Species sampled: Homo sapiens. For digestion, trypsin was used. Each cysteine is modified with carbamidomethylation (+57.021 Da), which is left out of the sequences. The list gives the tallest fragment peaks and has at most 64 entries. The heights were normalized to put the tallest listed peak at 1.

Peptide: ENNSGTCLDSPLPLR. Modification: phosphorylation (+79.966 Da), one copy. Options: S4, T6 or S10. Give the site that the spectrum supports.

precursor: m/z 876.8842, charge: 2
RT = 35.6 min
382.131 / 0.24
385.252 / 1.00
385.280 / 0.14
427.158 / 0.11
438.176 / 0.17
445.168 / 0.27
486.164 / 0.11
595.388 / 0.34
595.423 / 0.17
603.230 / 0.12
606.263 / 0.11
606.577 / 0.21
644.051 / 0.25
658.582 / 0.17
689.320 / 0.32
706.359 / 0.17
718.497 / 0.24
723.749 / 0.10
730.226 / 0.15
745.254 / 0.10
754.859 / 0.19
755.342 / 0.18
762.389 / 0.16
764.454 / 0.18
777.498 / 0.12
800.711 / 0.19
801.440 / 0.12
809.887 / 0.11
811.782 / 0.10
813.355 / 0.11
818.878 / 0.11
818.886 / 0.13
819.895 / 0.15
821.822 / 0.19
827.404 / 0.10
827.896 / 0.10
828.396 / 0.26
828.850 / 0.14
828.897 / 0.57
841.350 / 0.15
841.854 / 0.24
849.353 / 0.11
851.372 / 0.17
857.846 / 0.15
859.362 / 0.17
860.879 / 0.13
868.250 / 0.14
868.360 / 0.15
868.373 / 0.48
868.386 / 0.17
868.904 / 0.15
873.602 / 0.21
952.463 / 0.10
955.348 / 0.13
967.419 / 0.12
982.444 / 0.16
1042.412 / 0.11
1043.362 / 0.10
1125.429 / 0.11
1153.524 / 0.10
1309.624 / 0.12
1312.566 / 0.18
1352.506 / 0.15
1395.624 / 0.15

b6 at 603.230 and y6 at 762.389: consistent with S10, not with T6. Ion(s) b4 at 445.168, b6 at 603.230 and y6 at 762.389: match for S10, no match for S4. The site turns out to be S10: ENNSGTCLDS[Phospho]PLPLR.

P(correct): 0.99
Assigned peaks: y3 (385.25) | p-NH3 2+ (868.37) | y5 (595.39) | y12-H2O 2+ (689.32) | b4 (445.17) | y13 2+ (755.34) | y13-H3PO4 2+ (706.36) | y6 (762.39) | y12 (1395.62) | b6 (603.23) | b4-H2O (427.16) | p-H3PO4 2+ (827.90) | b7-H2O (745.25)